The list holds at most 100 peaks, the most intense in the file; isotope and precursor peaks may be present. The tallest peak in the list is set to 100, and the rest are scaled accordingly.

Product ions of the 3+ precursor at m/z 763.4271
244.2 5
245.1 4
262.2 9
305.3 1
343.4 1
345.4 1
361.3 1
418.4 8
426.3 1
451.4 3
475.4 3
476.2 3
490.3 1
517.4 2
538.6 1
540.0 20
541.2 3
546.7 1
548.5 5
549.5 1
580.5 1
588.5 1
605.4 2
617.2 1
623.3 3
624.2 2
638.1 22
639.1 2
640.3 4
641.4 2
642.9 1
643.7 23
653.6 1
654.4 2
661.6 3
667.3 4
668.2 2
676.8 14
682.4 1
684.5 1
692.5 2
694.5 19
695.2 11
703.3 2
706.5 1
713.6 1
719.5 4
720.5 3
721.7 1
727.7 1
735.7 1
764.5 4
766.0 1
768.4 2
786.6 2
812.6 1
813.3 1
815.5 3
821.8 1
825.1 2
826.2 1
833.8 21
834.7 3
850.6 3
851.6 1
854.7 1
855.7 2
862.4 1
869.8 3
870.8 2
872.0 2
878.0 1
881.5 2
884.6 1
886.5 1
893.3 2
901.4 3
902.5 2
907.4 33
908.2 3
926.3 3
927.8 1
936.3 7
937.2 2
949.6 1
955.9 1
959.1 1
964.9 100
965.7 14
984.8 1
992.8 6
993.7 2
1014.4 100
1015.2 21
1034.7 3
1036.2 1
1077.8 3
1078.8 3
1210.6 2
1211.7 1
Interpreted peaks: 244.2 y2-H2O, 262.2 y2, 418.4 b1, 475.4 b3^2+, 476.2 y4, 517.4 b2, 540.0 b4^2+, 623.3 y5, 638.1 b6^2+, 694.5 b7^2+, 833.8 b9^2+, 901.4 y7, 902.5 y7 13C, 907.4 b10^2+, 936.3 y13^2+, 964.9 b11^2+, 1014.4 y8 or b12^2+, 1078.8 b4
Assignment: [+304.2054]-IVK[+304.2054]EPVIDYFDVQD
Probability correct: 0.99
Not ruled out: n/a
Explained intensity: 61%
Bond coverage: 10 of 13
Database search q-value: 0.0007
Observed mass: 2287.259 Da
Order not shown by the fragments: P5-V6, D8-Y9, Q13-D14

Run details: Origin (species): Rattus rattus. Recorded for this sample: material: INS-1E insulinoma cells; strain: INS-1E. Enzyme: trypsin. The peptide ions were fragmented by CID; the mass spectrometer was LTQ Orbitrap Velos. Expect fragment mass errors of up to 0.5 m/z.